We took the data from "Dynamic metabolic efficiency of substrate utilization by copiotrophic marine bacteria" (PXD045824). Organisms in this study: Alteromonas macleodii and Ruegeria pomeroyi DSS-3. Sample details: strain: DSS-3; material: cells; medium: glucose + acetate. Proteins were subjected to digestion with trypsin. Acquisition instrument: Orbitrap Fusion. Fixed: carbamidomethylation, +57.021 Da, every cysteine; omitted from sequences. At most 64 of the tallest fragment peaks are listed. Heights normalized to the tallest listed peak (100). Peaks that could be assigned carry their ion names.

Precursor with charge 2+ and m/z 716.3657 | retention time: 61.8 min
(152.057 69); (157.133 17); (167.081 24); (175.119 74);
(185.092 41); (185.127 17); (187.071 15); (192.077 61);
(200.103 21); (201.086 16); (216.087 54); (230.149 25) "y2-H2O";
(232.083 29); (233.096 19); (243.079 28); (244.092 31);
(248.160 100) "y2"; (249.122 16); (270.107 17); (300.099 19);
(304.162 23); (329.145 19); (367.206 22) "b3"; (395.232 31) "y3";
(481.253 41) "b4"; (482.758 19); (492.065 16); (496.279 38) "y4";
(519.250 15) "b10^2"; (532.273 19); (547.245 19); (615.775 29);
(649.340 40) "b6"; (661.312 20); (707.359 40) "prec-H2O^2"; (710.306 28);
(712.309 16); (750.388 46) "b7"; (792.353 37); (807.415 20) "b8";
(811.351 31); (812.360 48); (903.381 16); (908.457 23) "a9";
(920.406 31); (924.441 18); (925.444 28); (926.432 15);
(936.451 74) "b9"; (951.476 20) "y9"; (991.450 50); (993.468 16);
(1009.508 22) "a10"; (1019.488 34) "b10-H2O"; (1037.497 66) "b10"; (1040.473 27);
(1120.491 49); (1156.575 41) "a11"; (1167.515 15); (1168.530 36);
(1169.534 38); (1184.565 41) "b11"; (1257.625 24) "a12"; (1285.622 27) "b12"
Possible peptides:
#1 [-17.0265]-QVRNPATGETFTK - 99%
Formula: C62H98N18O21
Intensity explained: 39%
Bonds covered: 9 of 12
Organism: Ruegeria pomeroyi
Observed mass: 1430.717 Da
Residues the ladder does not order: Q1-R3, P5-A6